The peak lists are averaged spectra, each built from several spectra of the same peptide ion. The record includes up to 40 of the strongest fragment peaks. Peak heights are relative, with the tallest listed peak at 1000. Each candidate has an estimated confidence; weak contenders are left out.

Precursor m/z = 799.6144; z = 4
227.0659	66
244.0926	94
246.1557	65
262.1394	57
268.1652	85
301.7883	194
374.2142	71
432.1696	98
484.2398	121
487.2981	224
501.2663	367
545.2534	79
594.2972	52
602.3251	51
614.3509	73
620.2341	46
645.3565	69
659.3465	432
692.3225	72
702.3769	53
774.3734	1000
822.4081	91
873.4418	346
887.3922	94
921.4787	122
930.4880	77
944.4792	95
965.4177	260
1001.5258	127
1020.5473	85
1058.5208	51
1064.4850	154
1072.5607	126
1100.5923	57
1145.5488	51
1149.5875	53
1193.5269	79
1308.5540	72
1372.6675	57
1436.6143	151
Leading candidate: YMHLFSGEVEDQPAVTDMSNAVDGDLQAR [99%]
Chemical formula: C135H207N37O49S2
Bonds covered: 18 of 28
Species: Escherichia coli
Fragment assignments: {"internal DQ": 244.09, "y2": 246.16, "internal PAV": 268.17, "y3": 374.21, "b3": 432.17, "internal PAVTD": 484.24, "y4": 487.30, "b4": 545.25, "y5": 602.33, "y6": 659.35, "b5": 692.32, "y7": 774.37, "y8": 873.44, "y9": 944.48, "b8": 965.42, "y10": 1058.52, "b9": 1064.49, "y11": 1145.55, "b10": 1193.53, "b11": 1308.55, "b12": 1436.61}

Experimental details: Source species: Escherichia coli. Acquired with HCD fragmentation.